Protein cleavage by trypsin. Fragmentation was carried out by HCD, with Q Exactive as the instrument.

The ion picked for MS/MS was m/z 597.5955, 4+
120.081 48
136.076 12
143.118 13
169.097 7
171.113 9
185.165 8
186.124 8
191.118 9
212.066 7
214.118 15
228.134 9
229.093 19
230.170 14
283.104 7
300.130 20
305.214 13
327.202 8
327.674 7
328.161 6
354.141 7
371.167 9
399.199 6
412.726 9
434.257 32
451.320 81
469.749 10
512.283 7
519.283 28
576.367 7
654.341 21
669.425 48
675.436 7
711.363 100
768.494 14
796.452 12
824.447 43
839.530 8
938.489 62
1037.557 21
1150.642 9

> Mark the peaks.
451.32: y1, 669.43: y3, 768.49: y4, 839.53: y5, 434.26: b1, 654.34: b3, 711.36: b4, 824.45: b5, 938.49: b6, 1037.56: b7, 1150.64: b8, 796.45: precursor^3, 143.12: GL-28 internal, 171.11: GL internal, 186.12: NV-28 internal, 214.12: NV internal, 228.13: LN internal, 229.09: NN internal, 300.13: NNA internal, 327.20: LNV internal, 328.16: VNN internal, 371.17: NNAA internal, 399.20: VNNA internal, 120.08: immonium F, 136.08: immonium Y, 305.21: cleaved tag

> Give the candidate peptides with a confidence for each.
* (+304.21)-EYGGLNVLVNNAAVAFK(+304.21) 99%

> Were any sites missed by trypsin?
None present.